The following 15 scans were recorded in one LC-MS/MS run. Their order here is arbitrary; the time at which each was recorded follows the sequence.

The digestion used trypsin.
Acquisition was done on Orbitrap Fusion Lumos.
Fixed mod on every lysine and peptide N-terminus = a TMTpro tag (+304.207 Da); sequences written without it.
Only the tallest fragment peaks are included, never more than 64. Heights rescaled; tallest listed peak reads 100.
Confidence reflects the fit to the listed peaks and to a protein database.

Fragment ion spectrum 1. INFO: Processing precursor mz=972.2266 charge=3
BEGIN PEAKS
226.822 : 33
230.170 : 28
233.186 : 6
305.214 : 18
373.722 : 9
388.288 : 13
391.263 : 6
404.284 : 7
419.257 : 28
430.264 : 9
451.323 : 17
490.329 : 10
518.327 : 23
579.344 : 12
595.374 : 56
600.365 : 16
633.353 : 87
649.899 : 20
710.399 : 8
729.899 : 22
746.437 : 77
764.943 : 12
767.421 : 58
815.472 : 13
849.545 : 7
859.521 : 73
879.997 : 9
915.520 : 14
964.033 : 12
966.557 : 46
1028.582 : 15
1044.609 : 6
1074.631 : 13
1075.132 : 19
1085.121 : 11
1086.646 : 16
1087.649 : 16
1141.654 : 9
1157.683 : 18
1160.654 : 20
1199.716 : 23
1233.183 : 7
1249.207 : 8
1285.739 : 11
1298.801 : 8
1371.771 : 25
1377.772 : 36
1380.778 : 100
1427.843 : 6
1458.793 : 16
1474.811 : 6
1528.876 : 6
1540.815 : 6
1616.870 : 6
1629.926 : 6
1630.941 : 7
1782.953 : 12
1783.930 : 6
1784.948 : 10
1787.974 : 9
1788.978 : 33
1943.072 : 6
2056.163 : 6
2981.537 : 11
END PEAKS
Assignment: NVDIILNAQTTEVKGDGSK
ID confidence: almost certain, 99%
Interpreted peaks: 451.323 = y1 | 595.374 = y3 | 710.399 = y4 | 767.421 = y5 | 1199.716 = y6 | 600.365 = y6++ | 1298.801 = y7 | 649.899 = y7++ | 1427.843 = y8 | 1528.876 = y9 | 764.943 = y9++ | 1629.926 = y10 | 815.472 = y10++ | 1943.072 = y13 | 2056.163 = y14 | 1028.582 = y14++ | 1085.121 = y15++ | 1141.654 = y16++ | 419.257 = b1 | 518.327 = b2 | 633.353 = b3 | 746.437 = b4 | 859.521 = b5 | 1086.646 = b7 | 1157.683 = b8 | 1285.739 = b9 | 1616.870 = b12 | 1074.631 = b14++ | 1160.654 = b16++ | 391.263 = a1 | 490.329 = a2 | 966.557 = parent-NH3+++ | 305.214 = whole tag | 1075.132 = b14++ M+1 | 1087.649 = b7 M+1 | 1630.941 = y10 M+1
RT: 70.3 min

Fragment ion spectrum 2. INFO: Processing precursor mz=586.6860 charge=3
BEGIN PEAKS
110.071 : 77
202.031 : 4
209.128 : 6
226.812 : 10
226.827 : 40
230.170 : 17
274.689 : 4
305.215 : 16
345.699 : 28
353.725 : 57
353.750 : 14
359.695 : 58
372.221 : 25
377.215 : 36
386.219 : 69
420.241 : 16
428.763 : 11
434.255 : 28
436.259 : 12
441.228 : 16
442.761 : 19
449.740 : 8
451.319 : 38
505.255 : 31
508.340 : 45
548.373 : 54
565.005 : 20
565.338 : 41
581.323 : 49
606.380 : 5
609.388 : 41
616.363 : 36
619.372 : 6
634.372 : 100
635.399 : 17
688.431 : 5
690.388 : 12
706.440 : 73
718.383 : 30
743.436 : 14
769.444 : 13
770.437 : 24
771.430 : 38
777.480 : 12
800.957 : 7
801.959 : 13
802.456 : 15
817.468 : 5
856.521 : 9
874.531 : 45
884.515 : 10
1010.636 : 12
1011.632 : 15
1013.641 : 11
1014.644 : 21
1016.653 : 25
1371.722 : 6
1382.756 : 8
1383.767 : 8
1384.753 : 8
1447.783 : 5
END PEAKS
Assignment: DLTHLPAPTGK
ID confidence: almost certain, 99%
Interpreted peaks: 451.319 = y1 | 508.340 = y2 | 609.388 = y3 | 706.440 = y4 | 353.725 = y4++ | 777.480 = y5 | 874.531 = y6 | 420.241 = b1 | 634.372 = b3 | 771.430 = b4 | 386.219 = b4++ | 884.515 = b5 | 442.761 = b5++ | 688.431 = y4-H2O | 856.521 = y6-H2O | 428.763 = y6-H2O++ | 616.363 = b3-H2O | 377.215 = b4-H2O++ | 606.380 = a3 | 743.436 = a4 | 110.071 = H immonium | 305.215 = whole tag
RT: 57.9 min

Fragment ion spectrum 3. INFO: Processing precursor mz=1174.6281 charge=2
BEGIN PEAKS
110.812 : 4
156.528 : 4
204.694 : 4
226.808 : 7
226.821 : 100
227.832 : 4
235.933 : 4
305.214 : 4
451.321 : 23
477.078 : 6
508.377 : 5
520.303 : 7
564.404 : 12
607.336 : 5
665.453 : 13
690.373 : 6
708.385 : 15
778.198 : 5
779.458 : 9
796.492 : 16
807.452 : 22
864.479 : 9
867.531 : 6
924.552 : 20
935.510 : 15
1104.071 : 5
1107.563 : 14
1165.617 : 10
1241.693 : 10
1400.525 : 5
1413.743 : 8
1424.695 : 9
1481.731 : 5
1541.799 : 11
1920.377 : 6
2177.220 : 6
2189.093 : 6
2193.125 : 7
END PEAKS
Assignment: SQSTVGAGDSMVGAMTLK
ID confidence: almost certain, 99%
Interpreted peaks: 451.321 = y1 | 564.404 = y2 | 665.453 = y3 | 796.492 = y4 | 867.531 = y5 | 924.552 = y6 | 1241.693 = y9 | 1413.743 = y11 | 1541.799 = y13 | 520.303 = b2 | 607.336 = b3 | 708.385 = b4 | 807.452 = b5 | 864.479 = b6 | 935.510 = b7 | 1107.563 = b9 | 1424.695 = b12 | 1481.731 = b13 | 690.373 = b4-H2O | 779.458 = a5 | 1165.617 = parent-H2O++ | 305.214 = whole tag
RT: 70.9 min

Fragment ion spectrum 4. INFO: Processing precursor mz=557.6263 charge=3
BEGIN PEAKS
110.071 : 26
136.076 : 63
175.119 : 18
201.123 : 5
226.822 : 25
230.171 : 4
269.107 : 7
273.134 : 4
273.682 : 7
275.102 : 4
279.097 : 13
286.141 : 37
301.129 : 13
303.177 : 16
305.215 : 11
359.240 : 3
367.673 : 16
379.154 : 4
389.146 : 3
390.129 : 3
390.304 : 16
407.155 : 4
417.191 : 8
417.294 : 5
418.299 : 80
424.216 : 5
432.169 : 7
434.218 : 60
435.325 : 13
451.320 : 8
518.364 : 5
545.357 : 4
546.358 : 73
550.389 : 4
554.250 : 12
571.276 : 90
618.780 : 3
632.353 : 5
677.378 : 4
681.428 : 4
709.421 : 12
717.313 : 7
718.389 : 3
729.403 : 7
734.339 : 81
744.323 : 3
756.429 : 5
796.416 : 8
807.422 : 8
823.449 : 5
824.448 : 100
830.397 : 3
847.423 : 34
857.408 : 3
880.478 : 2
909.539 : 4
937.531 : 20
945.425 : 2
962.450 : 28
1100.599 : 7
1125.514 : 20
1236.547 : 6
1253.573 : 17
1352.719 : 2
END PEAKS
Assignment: IQYDIYHMQR
ID confidence: almost certain, 99%
Interpreted peaks: 175.119 = y1 | 303.177 = y2 | 434.218 = y3 | 571.276 = y4 | 286.141 = y4++ | 734.339 = y5 | 367.673 = y5++ | 847.423 = y6 | 424.216 = y6++ | 962.450 = y7 | 1125.514 = y8 | 1253.573 = y9 | 418.299 = b1 | 546.358 = b2 | 709.421 = b3 | 824.448 = b4 | 937.531 = b5 | 1100.599 = b6 | 417.191 = y3-NH3 | 554.250 = y4-NH3 | 717.313 = y5-NH3 | 830.397 = y6-NH3 | 945.425 = y7-NH3 | 1236.547 = y9-NH3 | 618.780 = y9-NH3++ | 807.422 = b4-NH3 | 390.304 = a1 | 518.364 = a2 | 681.428 = a3 | 909.539 = a5 | 269.107 = int HM | 273.134 = int YH-CO | 279.097 = int YD | 301.129 = int YH | 407.155 = int QYD | 432.169 = int YHM | 110.071 = H immonium | 136.076 = Y immonium | 305.215 = whole tag
RT: 60.0 min

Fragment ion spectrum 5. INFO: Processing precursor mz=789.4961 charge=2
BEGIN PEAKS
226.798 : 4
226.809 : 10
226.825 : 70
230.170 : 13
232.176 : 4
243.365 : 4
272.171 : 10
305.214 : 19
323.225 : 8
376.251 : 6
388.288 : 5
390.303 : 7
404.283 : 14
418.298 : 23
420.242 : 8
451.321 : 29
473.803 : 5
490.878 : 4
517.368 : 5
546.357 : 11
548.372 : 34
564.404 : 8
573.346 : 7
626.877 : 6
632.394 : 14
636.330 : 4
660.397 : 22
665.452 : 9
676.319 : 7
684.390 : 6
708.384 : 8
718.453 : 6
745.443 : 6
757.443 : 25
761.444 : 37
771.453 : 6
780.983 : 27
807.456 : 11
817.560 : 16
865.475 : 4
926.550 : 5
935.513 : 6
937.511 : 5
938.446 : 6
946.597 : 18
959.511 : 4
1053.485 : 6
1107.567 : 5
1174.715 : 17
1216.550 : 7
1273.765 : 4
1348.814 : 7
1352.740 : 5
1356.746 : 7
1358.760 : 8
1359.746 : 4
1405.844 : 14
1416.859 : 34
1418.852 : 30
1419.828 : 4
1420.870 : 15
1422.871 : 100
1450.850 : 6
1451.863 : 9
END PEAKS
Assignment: VIDELRPK
ID confidence: almost certain, 99%
Interpreted peaks: 451.321 = y1 | 548.372 = y2 | 817.560 = y4 | 946.597 = y5 | 473.803 = y5++ | 1174.715 = y7 | 404.283 = b1 | 517.368 = b2 | 632.394 = b3 | 761.444 = b4 | 780.983 = parent-NH3++ | 305.214 = whole tag
Likely co-fragmented peptide: SQSTVGAGDSM[Oxidation]VGAMTLK [z=3] - 564.404 = y2 | 665.452 = y3 | 708.384 = b4 | 807.456 = b5 | 935.513 = b7 | 1107.567 = b9
RT: 60.9 min

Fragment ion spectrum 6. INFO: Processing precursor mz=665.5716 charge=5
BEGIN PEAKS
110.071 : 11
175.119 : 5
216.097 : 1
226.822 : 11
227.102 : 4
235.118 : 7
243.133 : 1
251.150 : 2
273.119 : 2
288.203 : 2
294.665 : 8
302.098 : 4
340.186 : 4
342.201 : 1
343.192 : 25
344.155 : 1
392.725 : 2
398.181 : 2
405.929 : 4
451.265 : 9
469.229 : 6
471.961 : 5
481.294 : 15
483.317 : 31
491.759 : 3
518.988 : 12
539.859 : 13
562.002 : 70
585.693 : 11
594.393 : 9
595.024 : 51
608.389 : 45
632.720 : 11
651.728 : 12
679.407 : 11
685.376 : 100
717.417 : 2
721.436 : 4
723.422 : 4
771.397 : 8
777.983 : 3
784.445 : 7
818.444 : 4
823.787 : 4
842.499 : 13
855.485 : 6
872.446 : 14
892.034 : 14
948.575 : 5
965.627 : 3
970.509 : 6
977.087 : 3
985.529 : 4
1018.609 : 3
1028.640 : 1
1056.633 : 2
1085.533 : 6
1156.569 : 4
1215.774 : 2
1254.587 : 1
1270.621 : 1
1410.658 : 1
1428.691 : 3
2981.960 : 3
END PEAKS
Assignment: LKDLHPELEVIGTNADDAVPHYLR
ID confidence: almost certain, 99%
Interpreted peaks: 175.119 = y1 | 288.203 = y2 | 451.265 = y3 | 294.665 = y4++ | 685.376 = y5 | 343.192 = y5++ | 784.445 = y6 | 392.725 = y6++ | 855.485 = y7 | 970.509 = y8 | 1085.533 = y9 | 1156.569 = y10 | 1270.621 = y11 | 1428.691 = y13 | 965.627 = b3 | 483.317 = b3++ | 539.859 = b4++ | 1215.774 = b5 | 608.389 = b5++ | 405.929 = b5+++ | 721.436 = b7++ | 481.294 = b7+++ | 777.983 = b8++ | 518.988 = b8+++ | 842.499 = b9++ | 562.002 = b9+++ | 892.034 = b10++ | 595.024 = b10+++ | 948.575 = b11++ | 632.720 = b11+++ | 977.087 = b12++ | 651.728 = b12+++ | 723.422 = b14+++ | 823.787 = b17+++ | 1018.609 = b13-H2O++ | 216.097 = int TN | 227.102 = int PE | 235.118 = int HP | 243.133 = int EL | 251.150 = int LH | 273.119 = int GTN | 302.098 = int ADD | 340.186 = int PEL | 342.201 = int LEV | 344.155 = int GTNA | 398.181 = int PHY | 469.229 = int PELE | 110.071 = H immonium
RT: 77.3 min

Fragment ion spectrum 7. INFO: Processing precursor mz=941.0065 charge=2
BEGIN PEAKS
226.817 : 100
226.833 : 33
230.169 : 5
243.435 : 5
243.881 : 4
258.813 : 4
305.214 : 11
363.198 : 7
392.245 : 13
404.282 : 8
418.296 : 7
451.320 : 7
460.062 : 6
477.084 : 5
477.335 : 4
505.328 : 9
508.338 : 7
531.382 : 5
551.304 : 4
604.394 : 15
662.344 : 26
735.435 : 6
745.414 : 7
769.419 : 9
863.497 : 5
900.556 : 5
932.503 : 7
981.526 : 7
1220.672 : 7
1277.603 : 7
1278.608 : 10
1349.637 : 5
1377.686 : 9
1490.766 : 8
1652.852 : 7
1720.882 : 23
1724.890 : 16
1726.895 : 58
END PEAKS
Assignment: SIVMQLQDVAESTR
ID confidence: almost certain, 99%
Interpreted peaks: 363.198 = y3 | 662.344 = y6 | 1277.603 = y11 | 392.245 = b1 | 505.328 = b2 | 604.394 = b3 | 735.435 = b4 | 863.497 = b5 | 477.335 = a2 | 305.214 = whole tag | 1278.608 = y11 M+1
RT: 81.9 min

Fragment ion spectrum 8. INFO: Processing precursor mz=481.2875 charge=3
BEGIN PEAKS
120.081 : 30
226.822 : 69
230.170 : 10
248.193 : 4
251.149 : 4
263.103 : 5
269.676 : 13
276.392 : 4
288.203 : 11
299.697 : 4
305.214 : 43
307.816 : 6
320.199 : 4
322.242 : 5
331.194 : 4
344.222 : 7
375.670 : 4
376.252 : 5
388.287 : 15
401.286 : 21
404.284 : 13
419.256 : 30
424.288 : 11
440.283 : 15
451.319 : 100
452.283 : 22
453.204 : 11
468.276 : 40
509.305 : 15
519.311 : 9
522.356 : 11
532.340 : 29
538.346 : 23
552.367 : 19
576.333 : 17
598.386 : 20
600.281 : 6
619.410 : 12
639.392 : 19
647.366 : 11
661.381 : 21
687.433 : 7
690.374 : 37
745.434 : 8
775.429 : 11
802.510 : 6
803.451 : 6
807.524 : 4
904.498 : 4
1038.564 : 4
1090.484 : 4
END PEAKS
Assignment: VDGNLTHLIR
ID confidence: almost certain, 99%
Interpreted peaks: 288.203 = y2 | 401.286 = y3 | 538.346 = y4 | 269.676 = y4++ | 639.392 = y5 | 320.199 = y5++ | 1038.564 = y9 | 404.284 = b1 | 519.311 = b2 | 576.333 = b3 | 690.374 = b4 | 803.451 = b5 | 904.498 = b6 | 305.214 = whole tag
RT: 62.0 min

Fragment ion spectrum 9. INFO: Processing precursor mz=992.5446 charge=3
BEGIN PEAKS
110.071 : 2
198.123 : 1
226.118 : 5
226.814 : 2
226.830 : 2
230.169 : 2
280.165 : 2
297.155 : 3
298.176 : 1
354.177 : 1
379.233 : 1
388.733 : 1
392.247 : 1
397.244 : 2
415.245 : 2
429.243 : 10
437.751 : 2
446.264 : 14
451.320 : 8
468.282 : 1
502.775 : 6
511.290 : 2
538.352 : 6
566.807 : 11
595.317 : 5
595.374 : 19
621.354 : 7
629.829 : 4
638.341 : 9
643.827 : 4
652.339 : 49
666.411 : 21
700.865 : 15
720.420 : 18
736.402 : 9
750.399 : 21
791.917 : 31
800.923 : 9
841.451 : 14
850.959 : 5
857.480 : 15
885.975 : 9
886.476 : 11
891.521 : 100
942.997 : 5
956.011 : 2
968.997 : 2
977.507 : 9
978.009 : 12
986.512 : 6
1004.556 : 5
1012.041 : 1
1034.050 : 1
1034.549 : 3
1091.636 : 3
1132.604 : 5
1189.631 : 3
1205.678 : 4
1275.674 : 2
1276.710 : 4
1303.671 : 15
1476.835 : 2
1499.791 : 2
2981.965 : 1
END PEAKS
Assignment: SQTVHFQGNPVTVANSIPQAGSK
ID confidence: almost certain, 99%
Interpreted peaks: 451.320 = y1 | 538.352 = y2 | 595.374 = y3 | 666.411 = y4 | 891.521 = y6 | 446.264 = y6++ | 1091.636 = y8 | 1205.678 = y9 | 1276.710 = y10 | 1476.835 = y12 | 392.247 = b1 | 621.354 = b3 | 720.420 = b4 | 857.480 = b5 | 429.243 = b5++ | 1004.556 = b6 | 502.775 = b6++ | 1132.604 = b7 | 566.807 = b7++ | 1189.631 = b8 | 595.317 = b8++ | 1303.671 = b9 | 652.339 = b9++ | 700.865 = b10++ | 1499.791 = b11 | 750.399 = b11++ | 800.923 = b12++ | 885.975 = b14++ | 942.997 = b15++ | 986.512 = b16++ | 388.733 = y5-H2O++ | 437.751 = y6-NH3++ | 643.827 = b9-NH3++ | 791.917 = b12-H2O++ | 841.451 = b13-H2O++ | 977.507 = b16-H2O++ | 1034.050 = b17-H2O++ | 1034.549 = b17-NH3++ | 1275.674 = a9 | 198.123 = int PQ-CO | 226.118 = int PQ | 280.165 = int PVT-H2O | 297.155 = int PQA | 298.176 = int PVT | 354.177 = int PQAG | 397.244 = int PVTV | 468.282 = int PVTVA | 110.071 = H immonium | 886.476 = b14++ M+1 | 978.009 = b16-H2O++ M+1
RT: 63.1 min

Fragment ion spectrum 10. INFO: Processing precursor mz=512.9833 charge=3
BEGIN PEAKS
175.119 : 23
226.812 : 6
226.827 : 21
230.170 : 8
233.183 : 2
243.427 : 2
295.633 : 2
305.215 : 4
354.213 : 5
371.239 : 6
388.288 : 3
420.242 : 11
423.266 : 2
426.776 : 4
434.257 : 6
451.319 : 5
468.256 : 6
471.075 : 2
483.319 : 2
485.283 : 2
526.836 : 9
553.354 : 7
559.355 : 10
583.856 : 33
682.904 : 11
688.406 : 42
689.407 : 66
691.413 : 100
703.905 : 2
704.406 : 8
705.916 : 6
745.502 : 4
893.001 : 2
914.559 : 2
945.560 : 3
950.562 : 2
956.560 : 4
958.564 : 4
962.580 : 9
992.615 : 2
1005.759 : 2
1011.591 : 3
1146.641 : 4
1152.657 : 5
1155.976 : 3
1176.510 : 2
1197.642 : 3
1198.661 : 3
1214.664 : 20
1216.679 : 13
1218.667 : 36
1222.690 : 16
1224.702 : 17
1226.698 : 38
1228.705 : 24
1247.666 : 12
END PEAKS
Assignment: DKLSNPVR
ID confidence: almost certain, 99%
Interpreted peaks: 175.119 = y1 | 371.239 = y3 | 485.283 = y4 | 559.355 = y7++ | 420.242 = b1 | 426.776 = b2++ | 483.319 = b3++ | 526.836 = b4++ | 583.856 = b5++ | 354.213 = y3-NH3 | 468.256 = y4-NH3 | 305.215 = whole tag
RT: 44.2 min

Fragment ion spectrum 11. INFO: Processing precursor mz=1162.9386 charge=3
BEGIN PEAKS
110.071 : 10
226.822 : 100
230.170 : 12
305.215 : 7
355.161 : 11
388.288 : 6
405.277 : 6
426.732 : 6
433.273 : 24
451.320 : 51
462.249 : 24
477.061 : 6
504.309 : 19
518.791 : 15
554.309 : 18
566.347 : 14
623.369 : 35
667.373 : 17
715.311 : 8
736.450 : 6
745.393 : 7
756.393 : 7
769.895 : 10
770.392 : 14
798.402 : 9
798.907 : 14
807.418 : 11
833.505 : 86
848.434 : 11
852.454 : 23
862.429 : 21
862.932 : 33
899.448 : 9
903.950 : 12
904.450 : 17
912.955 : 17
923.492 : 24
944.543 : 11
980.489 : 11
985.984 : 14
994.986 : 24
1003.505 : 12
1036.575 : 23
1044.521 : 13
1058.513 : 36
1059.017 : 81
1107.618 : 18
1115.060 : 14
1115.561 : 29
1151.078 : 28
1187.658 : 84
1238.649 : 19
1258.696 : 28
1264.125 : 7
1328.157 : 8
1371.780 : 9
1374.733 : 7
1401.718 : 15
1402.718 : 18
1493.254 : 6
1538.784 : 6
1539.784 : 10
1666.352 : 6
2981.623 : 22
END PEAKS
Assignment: QAYGQALAMYHGQTYQIAPEQPLGDK
ID confidence: almost certain, 99%
Interpreted peaks: 451.320 = y1 | 566.347 = y2 | 623.369 = y3 | 736.450 = y4 | 833.505 = y5 | 1187.658 = y8 | 1258.696 = y9 | 1371.780 = y10 | 433.273 = b1 | 504.309 = b2 | 667.373 = b3 | 852.454 = b5 | 923.492 = b6 | 1036.575 = b7 | 1107.618 = b8 | 1238.649 = b9 | 1401.718 = b10 | 1538.784 = b11 | 769.895 = b11++ | 798.402 = b12++ | 862.429 = b13++ | 912.955 = b14++ | 1058.513 = b16++ | 1115.060 = b17++ | 944.543 = y6-NH3 | 903.950 = b14-H2O++ | 904.450 = b14-NH3++ | 405.277 = a1 | 355.161 = int PEQ | 110.071 = H immonium | 305.215 = whole tag | 770.392 = b11++ M+1 | 798.907 = b12++ M+1 | 862.932 = b13++ M+1 | 1059.017 = b16++ M+1 | 1115.561 = b17++ M+1 | 1402.718 = b10 M+1 | 1539.784 = b11 M+1
RT: 72.1 min

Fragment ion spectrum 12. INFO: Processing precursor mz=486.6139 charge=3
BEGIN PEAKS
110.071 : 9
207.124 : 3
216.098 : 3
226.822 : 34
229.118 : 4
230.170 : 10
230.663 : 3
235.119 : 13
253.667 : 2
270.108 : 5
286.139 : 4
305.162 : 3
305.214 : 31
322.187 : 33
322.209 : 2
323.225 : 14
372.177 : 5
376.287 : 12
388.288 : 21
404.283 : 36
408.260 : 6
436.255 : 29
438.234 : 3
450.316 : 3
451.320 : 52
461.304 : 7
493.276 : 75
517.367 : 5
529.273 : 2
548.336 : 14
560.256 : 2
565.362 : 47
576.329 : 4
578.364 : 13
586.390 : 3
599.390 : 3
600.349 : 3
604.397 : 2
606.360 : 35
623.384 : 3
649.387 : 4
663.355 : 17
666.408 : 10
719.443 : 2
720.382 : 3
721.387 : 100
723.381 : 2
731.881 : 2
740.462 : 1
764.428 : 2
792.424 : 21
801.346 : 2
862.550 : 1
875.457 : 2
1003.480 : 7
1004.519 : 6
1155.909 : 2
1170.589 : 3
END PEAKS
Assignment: MGLDATNK
ID confidence: almost certain, 99%
Interpreted peaks: 451.320 = y1 | 565.362 = y2 | 666.408 = y3 | 436.255 = b1 | 493.276 = b2 | 606.360 = b3 | 721.387 = b4 | 792.424 = b5 | 548.336 = y2-NH3 | 649.387 = y3-NH3 | 719.443 = y4-H2O | 875.457 = b6-H2O | 408.260 = a1 | 578.364 = a3 | 764.428 = a5 | 216.098 = int TN | 229.118 = int LD | 286.139 = int GLD | 305.214 = whole tag
RT: 53.3 min

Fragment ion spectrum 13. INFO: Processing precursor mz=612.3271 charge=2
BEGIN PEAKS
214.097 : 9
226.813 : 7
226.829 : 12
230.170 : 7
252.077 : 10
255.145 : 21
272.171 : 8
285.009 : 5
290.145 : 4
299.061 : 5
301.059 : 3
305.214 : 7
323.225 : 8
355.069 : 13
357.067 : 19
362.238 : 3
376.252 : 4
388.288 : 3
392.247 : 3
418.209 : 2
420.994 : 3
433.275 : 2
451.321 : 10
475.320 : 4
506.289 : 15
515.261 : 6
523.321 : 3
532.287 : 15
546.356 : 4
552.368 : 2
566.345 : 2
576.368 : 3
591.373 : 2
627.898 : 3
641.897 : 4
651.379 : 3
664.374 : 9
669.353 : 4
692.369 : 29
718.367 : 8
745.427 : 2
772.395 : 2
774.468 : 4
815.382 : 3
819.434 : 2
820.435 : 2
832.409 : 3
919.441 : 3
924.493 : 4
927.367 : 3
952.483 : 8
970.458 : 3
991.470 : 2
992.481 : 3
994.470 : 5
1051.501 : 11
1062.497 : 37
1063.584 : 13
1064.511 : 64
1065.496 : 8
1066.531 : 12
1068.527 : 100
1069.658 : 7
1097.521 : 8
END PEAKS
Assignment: SNWPYPR
ID confidence: almost certain, 98%
Interpreted peaks: 272.171 = y2 | 532.287 = y4 | 718.367 = y5 | 832.409 = y6 | 392.247 = b1 | 506.289 = b2 | 692.369 = b3 | 952.483 = b5 | 255.145 = y2-NH3 | 418.209 = y3-NH3 | 515.261 = y4-NH3 | 815.382 = y6-NH3 | 772.395 = b4-NH3 | 664.374 = a3 | 924.493 = a5 | 305.214 = whole tag
RT: 53.5 min

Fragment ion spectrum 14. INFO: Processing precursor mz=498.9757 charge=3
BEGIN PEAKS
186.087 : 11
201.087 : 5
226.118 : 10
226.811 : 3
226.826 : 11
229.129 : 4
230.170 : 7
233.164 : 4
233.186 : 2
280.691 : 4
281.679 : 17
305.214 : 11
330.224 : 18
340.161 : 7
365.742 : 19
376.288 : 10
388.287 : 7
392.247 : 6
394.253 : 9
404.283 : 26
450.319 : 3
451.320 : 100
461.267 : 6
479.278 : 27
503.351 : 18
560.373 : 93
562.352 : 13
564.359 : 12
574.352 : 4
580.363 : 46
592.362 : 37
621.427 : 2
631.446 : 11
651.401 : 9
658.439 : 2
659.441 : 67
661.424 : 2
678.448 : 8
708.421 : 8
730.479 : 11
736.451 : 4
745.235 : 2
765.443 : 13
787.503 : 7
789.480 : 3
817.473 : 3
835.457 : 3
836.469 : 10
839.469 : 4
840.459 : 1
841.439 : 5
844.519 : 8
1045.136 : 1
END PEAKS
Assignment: VVGVAGGAEK
ID confidence: almost certain, 99%
Interpreted peaks: 451.320 = y1 | 580.363 = y2 | 651.401 = y3 | 708.421 = y4 | 765.443 = y5 | 404.283 = b1 | 503.351 = b2 | 560.373 = b3 | 659.441 = b4 | 730.479 = b5 | 787.503 = b6 | 844.519 = b7 | 562.352 = y2-H2O | 281.679 = y2-H2O++ | 376.288 = a1 | 631.446 = a4 | 186.087 = int AGG | 201.087 = int AE | 305.214 = whole tag
RT: 52.5 min

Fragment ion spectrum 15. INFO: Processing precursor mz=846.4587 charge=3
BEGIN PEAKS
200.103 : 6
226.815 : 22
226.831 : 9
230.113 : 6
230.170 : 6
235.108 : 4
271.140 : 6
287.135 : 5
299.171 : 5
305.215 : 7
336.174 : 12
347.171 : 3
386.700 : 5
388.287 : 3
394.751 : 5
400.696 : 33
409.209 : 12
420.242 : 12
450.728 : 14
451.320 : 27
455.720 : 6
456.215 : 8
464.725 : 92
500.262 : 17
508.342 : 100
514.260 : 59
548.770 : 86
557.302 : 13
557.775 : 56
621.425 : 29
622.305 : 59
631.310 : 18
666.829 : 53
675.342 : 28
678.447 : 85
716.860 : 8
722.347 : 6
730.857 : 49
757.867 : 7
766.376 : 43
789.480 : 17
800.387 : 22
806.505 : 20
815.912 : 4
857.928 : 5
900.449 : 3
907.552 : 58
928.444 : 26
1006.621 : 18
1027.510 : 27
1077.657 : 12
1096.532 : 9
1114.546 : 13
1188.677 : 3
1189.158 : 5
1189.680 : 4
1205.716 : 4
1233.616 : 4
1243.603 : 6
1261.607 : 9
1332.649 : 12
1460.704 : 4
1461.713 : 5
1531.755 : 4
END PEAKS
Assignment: DHNEQVSFAQAVTQGLGK
ID confidence: almost certain, 99%
Interpreted peaks: 451.320 = y1 | 508.342 = y2 | 621.425 = y3 | 678.447 = y4 | 806.505 = y5 | 907.552 = y6 | 1006.621 = y7 | 1077.657 = y8 | 1205.716 = y9 | 420.242 = b1 | 557.302 = b2 | 336.174 = b3++ | 800.387 = b4 | 400.696 = b4++ | 928.444 = b5 | 464.725 = b5++ | 1027.510 = b6 | 514.260 = b6++ | 1114.546 = b7 | 557.775 = b7++ | 1261.607 = b8 | 631.310 = b8++ | 1332.649 = b9 | 666.829 = b9++ | 1460.704 = b10 | 730.857 = b10++ | 1531.755 = b11 | 766.376 = b11++ | 815.912 = b12++ | 789.480 = y5-NH3 | 455.720 = b5-H2O++ | 456.215 = b5-NH3++ | 1096.532 = b7-H2O | 548.770 = b7-H2O++ | 1243.603 = b8-H2O | 622.305 = b8-H2O++ | 722.347 = b10-NH3++ | 757.867 = b11-NH3++ | 857.928 = b13-NH3++ | 900.449 = a5 | 1233.616 = a8 | 200.103 = int AQ | 230.113 = int TQ | 235.108 = int SF | 271.140 = int AQA | 287.135 = int TQG | 299.171 = int QAV | 347.171 = int FAQ | 305.215 = whole tag | 1461.713 = b10 M+1
RT: 73.1 min